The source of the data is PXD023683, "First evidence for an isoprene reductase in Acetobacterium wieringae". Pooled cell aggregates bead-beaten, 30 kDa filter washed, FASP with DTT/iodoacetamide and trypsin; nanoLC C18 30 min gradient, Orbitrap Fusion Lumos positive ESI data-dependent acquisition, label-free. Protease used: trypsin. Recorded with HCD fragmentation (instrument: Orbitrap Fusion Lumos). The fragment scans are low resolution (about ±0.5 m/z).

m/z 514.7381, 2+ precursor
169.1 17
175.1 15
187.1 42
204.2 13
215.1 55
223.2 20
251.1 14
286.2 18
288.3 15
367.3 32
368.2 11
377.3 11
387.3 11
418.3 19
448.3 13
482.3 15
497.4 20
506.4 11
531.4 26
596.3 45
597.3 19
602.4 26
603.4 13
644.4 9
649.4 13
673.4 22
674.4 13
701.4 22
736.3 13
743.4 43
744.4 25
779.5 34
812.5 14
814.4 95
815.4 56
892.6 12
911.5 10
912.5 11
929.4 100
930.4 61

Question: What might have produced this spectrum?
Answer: VDAFNDYGK (prob. 99%)

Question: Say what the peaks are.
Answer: 929.4 = y8 | 814.4 = y7 | 930.4 = y8 M+1 | 815.4 = y7 M+1 | 215.1 = b2 | 596.3 = y5 | 743.4 = y6 | 187.1 = a2 | 367.3 = y3 | 744.4 = y6 M+1 | 597.3 = y5 M+1 | 286.2 = b3 | 482.3 = y4 | 204.2 = y2 | 368.2 = y3 M+1 | 912.5 = y8-NH3 | 911.5 = y8-H2O

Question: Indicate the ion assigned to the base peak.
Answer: m/z 929.4: y8, the last 8 residues (DAFNDYGK), charge 1+.

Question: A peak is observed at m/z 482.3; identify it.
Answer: m/z 482.3 is assigned as y4, that is, the last 4 residues (DYGK), charge 1+.

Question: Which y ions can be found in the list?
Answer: y2, y3, y4, y5, y6, y7 and y8.